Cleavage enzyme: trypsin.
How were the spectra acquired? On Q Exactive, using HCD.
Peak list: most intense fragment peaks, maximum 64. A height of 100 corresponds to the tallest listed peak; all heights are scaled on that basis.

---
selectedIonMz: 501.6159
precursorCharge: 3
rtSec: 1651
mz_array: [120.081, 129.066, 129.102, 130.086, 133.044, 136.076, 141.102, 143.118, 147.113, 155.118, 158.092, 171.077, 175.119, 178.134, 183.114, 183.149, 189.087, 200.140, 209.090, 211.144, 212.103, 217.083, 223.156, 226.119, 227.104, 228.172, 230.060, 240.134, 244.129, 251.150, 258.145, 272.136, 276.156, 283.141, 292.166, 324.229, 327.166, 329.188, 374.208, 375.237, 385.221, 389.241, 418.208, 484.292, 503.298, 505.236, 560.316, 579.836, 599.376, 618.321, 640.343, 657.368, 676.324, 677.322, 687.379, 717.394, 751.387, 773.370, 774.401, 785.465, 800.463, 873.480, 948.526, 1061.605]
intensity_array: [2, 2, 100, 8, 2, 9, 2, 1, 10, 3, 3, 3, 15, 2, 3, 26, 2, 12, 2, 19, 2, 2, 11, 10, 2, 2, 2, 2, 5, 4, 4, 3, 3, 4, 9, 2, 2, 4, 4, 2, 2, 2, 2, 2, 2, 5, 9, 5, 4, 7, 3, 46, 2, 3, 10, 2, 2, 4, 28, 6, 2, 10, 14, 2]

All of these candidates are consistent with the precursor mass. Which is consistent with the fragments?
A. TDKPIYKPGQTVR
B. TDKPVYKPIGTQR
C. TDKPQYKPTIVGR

Final answer: A, TDKPIYKPGQTVR. The counts of b and y ions that match are 11 for A, 4 for B and 4 for C.

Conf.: near certain
Peak assignments: 136.08 -> immonium Y; 158.09 -> y1-NH3; 175.12 -> y1; 189.09 -> a2; 217.08 -> b2; 283.14 -> int PGQ; 327.17 -> b3-H2O; 329.19 -> y6++; 374.21 -> int PIY; 375.24 -> y3; 503.30 -> y4; 560.32 -> y5; 579.84 -> y10++; 640.34 -> y6-NH3; 657.37 -> y6; 785.47 -> y7; 948.53 -> y8; 1061.61 -> y9